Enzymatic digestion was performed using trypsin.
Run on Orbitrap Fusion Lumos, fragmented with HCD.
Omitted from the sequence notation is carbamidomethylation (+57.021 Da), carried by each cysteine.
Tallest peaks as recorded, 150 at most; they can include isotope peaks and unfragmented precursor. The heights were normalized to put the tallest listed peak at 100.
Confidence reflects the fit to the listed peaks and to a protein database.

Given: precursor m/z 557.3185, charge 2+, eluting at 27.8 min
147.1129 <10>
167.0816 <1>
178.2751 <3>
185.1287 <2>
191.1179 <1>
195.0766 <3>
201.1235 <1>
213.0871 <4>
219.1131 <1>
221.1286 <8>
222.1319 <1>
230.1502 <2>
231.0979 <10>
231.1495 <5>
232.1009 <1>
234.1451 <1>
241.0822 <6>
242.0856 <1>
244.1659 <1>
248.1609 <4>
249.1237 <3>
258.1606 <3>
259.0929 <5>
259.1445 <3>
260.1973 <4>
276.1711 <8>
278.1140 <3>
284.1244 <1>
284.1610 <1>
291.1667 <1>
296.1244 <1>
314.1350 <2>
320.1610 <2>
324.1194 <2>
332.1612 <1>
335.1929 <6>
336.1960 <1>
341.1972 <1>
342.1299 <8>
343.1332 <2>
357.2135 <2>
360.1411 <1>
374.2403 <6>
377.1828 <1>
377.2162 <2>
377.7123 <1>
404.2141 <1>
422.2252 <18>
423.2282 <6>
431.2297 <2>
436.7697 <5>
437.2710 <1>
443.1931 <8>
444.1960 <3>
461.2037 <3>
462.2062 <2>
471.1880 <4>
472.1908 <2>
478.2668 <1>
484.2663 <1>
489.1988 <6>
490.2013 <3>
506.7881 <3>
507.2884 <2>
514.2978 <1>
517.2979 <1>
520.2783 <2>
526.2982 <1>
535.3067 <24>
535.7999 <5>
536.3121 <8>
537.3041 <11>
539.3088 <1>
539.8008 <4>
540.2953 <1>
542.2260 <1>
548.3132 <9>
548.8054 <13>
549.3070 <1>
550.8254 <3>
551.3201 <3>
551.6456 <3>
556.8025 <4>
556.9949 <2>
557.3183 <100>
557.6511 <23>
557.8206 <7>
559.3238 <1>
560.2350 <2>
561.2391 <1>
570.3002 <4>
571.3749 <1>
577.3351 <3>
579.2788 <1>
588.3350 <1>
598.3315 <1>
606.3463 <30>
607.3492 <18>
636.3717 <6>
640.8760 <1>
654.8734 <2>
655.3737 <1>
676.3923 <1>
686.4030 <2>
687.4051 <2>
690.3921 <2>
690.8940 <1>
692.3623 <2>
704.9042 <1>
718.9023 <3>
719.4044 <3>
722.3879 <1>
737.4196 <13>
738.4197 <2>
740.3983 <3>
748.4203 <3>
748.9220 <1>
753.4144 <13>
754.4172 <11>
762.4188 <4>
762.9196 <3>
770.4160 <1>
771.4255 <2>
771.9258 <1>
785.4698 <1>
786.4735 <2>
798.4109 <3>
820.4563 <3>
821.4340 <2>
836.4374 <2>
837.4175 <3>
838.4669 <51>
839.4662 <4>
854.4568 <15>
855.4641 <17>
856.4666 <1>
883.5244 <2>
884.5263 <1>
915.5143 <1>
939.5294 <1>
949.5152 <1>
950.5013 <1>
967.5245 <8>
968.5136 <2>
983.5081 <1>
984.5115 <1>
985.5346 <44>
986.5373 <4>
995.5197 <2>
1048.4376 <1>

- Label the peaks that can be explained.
  y1 at 147.11; y2 at 260.20; y3 at 374.24; y4 at 537.30; y5 at 636.37; y6 at 737.42; y7 at 838.47; y8 at 985.53; b2 at 276.17; b3 at 377.22; b4 at 478.27; b5 at 577.34; b6 at 740.40; b8 at 967.52; b8++ at 484.27; y3-NH3 at 357.21; y4-NH3 at 520.28; y7-H2O at 820.46; y7-NH3 at 821.43; y8-NH3 at 968.51; b2-H2O at 258.16; b2-NH3 at 259.14; b5-H2O at 559.32; b6-H2O at 722.39; b7-H2O at 836.44; b7-NH3 at 837.42; b8-H2O at 949.52; b8-NH3 at 950.50; a8 at 939.53; parent-H2O++ at 548.31; parent-NH3++ at 548.81; parent++ at 557.32; int TV at 201.12; int FT-CO at 221.13; int FT at 249.12; int YN at 278.11; int VYN at 377.18; int FT-CO 13C at 222.13; parent-NH3++ 13C at 549.31; parent++ 13C at 557.82; y6 13C at 738.42; y7 13C at 839.47; y8 13C at 986.54

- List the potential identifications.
  KFTTVYNLK
ID confidence: 99%
Likely also present: EETFALSSTK (2+, m/z 556.78): y2 at 248.16; b2 at 259.09; y3 at 335.19; b3 at 360.14; y4 at 422.23; y5 at 535.31; y6 at 606.35; y7 at 753.41; y8 at 854.46; y9 at 983.51